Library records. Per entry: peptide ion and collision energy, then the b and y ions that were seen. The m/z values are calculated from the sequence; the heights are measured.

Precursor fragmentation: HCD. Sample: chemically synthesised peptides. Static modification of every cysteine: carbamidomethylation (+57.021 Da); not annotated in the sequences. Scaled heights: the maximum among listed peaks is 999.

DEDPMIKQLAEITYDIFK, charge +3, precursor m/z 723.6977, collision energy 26
147.113 178 y(1)
245.077 552 b(2)
294.181 148 y(2)
360.104 329 b(3)
393.705 80 y(6)^2+
407.265 93 y(3)
450.247 81 y(7)^2+
457.157 82 b(4)
479.221 112 b(8)^2+
522.292 126 y(4)
535.763 125 b(9)^2+
571.282 136 b(10)^2+
588.197 73 b(5)
635.803 136 b(11)^2+
685.356 431 y(5)
701.281 218 b(6)
734.906 165 y(12)^2+
742.869 35 b(13)^2+
786.403 880 y(6)
791.448 53 y(13)^2+
856.968 77 y(14)^2+
899.487 503 y(7)
905.495 999 y(15)^2+
957.435 177 b(8)
963.008 417 y(16)^2+
1028.530 604 y(8)
1070.519 84 b(9)
1099.567 221 y(9)
1141.556 71 b(10)
1212.651 73 y(10)
1270.598 196 b(11)
1468.805 50 y(12)

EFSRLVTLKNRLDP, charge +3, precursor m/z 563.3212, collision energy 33
116.071 999 y(1)
231.098 74 y(2)
317.171 48 b(5)^2+
371.714 192 y(6)^2+
428.256 116 y(7)^2+
478.780 117 y(8)^2+
500.283 139 y(4)
520.251 77 b(4)
528.314 57 y(9)^2+
614.326 923 y(5)
633.336 168 b(5)
672.891 117 b(11)^2+
706.423 411 y(12)^2+
729.433 130 b(12)^2+
732.404 306 b(6)
742.421 763 y(6)
779.957 162 y(13)^2+
786.946 886 b(13)^2+
833.452 331 b(7)
855.505 304 y(7)
946.536 344 b(8)
956.552 255 y(8)

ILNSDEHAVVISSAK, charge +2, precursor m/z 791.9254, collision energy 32
147.113 326 y(1)
218.150 265 y(2)
227.175 450 b(2)
305.182 252 y(3)
341.218 89 b(3)
392.214 581 y(4)
456.269 98 y(9)^2+
505.298 320 y(5)
520.790 90 y(10)^2+
539.780 69 b(10)^2+
543.277 52 b(5)
578.304 96 y(11)^2+
604.366 421 y(6)
621.820 270 y(12)^2+
672.320 50 b(6)
678.841 999 y(13)^2+
703.435 301 y(7)
735.383 548 y(14)^2+
774.472 434 y(8)
809.379 177 b(7)
880.416 318 b(8)
911.531 373 y(9)
979.484 388 b(9)
1040.573 214 y(10)
1078.553 429 b(10)
1155.600 180 y(11)
1191.637 148 b(11)
1242.632 279 y(12)
1356.675 426 y(13)

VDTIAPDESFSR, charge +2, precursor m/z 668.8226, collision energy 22
175.119 4 y(1)
215.103 66 b(2)
262.151 8 y(2)
316.150 206 b(3)
409.219 8 y(3)
419.190 48 y(7)^2+
429.234 128 b(4)
454.709 66 y(8)^2+
496.251 19 y(4)
500.271 283 b(5)
511.251 11 y(9)^2+
561.775 99 y(10)^2+
597.324 4 b(6)
619.288 8 y(11)^2+
625.294 24 y(5)
712.351 2 b(7)
740.321 16 y(6)
837.374 999 y(7)
841.394 4 b(8)
908.411 553 y(8)
928.426 2 b(9)
1021.495 67 y(9)
1075.494 1 b(10)
1122.543 38 y(10)
1237.570 12 y(11)

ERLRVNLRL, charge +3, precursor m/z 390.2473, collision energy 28
132.102 477 y(1)
278.172 217 b(4)^2+
286.151 156 b(2)
288.203 253 y(2)
384.727 252 b(6)^2+
385.753 581 y(6)^2+
401.287 318 y(3)
441.269 217 b(7)^2+
442.295 999 y(7)^2+
515.330 569 y(4)
555.336 86 b(4)
614.398 247 y(5)

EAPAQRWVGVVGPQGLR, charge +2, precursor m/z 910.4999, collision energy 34
175.119 321 y(1)
288.203 32 y(2)
345.224 37 y(3)
570.336 62 y(5)
627.357 219 y(6)
653.337 89 b(6)
726.415 181 y(13)^2+
726.426 181 y(7)
738.391 46 b(14)^2+
810.460 177 y(15)^2+
825.494 54 y(8)
839.416 62 b(7)
845.979 999 y(16)^2+
882.516 388 y(9)
981.584 229 y(10)
995.506 64 b(9)
1094.574 112 b(10)
1167.663 388 y(11)
1193.643 143 b(11)
1250.664 109 b(12)
1475.775 45 b(14)
1532.797 49 b(15)
1645.881 58 b(16)

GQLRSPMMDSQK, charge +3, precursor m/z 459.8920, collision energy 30
147.113 219 y(1)
186.087 336 b(2)
275.171 31 y(2)
320.182 220 b(6)^2+
362.203 449 y(3)
385.703 58 b(7)^2+
418.686 58 y(7)^2+
455.272 94 b(4)
477.230 463 y(4)
540.252 192 y(9)^2+
542.305 174 b(5)
596.794 999 y(10)^2+
608.271 837 y(5)
739.311 166 y(6)
770.398 285 b(7)
836.364 32 y(7)
923.396 27 y(8)

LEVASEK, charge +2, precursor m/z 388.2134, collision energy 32
147.113 628 y(1)
243.134 600 b(2)
276.155 214 y(2)
363.187 645 y(3)
434.225 724 y(4)
533.293 999 y(5)
662.336 631 y(6)

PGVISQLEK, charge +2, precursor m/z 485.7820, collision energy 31
147.113 508 y(1)
155.081 750 b(2)
254.150 634 b(3)
276.155 100 y(2)
367.234 196 b(4)
389.239 104 y(3)
454.266 60 b(5)
582.325 70 b(6)
604.330 614 y(5)
695.409 66 b(7)
717.414 636 y(6)
816.483 352 y(7)
873.504 999 y(8)

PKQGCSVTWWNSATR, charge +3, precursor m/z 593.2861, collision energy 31
175.119 170 y(1)
226.155 96 b(2)
276.167 35 y(2)
347.204 44 y(3)
354.214 24 b(3)
429.711 43 b(8)^2+
434.236 382 y(4)
460.722 34 y(7)^2+
548.279 967 y(5)
571.266 39 b(5)
658.298 44 b(6)
734.358 999 y(6)
757.366 186 b(7)
858.414 290 b(8)
920.437 432 y(7)
1021.485 397 y(8)
1044.493 179 b(9)

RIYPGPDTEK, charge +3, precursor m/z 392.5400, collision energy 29
147.113 124 y(1)
265.658 5 b(4)^2+
270.192 248 b(2)
276.155 40 y(2)
295.145 173 y(5)^2+
372.182 67 y(7)^2+
377.203 142 y(3)
433.256 999 b(3)
530.309 8 b(4)
587.330 248 b(5)
589.283 272 y(5)
646.304 216 y(6)
743.357 90 y(7)